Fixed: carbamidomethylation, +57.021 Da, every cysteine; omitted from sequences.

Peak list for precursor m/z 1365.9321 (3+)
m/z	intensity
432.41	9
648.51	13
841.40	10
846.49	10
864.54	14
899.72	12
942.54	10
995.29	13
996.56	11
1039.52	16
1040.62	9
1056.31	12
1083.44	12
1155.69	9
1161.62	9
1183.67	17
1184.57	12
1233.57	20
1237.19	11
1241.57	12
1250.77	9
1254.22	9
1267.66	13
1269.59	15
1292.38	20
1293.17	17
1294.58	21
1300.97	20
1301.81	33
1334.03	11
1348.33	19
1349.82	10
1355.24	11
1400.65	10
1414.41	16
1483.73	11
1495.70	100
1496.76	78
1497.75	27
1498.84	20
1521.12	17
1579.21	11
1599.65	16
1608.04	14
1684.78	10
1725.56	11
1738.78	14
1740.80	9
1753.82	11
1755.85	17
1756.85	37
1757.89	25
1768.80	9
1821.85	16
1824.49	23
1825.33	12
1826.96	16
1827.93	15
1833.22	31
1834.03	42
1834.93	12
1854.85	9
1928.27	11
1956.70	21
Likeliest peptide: KVEVEPEEVDDVDNSAASDLTDNEPSQTSMTDSE[Methyl]PSSK
Certainty: 0.15
Competing matches: KVEVEPEEVDDVDNSAASDLTDNEPSQTSMTD[Methyl]SEPSSK (confidence 0.05); KVEVEPEEVDDVDNSAASDLTDNEPSQTSMTDSEPSSK[Methyl] (confidence 0.05)
Too few site-determining ions to place the modification firmly.
Peak labels (top candidate): {"648.51": "y6", "864.54": "y8", "995.29": "y9", "1183.67": "y11", "1495.70": "y14", "1738.78": "y16", "1414.41": "y27^2", "1039.52": "b9", "1269.59": "b11", "1483.73": "b13", "1684.78": "b15", "1755.85": "b16", "1826.96": "b17", "1300.97": "b24^2", "1349.82": "b25^2", "846.49": "y8-H2O", "1294.58": "y12-NH3", "1040.62": "b9 iso1", "1184.57": "y11 iso1", "1496.76": "y14 iso1", "1827.93": "b17 iso1"}

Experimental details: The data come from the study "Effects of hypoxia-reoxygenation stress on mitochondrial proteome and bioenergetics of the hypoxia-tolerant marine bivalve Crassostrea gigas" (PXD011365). Material from Magallana gigas was analysed. Recorded for this sample: material: gill mitochondria; extract: phosphoprotein-enriched mitochondrial proteins. The protease used was trypsin. Fragments were measured at unit resolution, so match them within 0.5 m/z.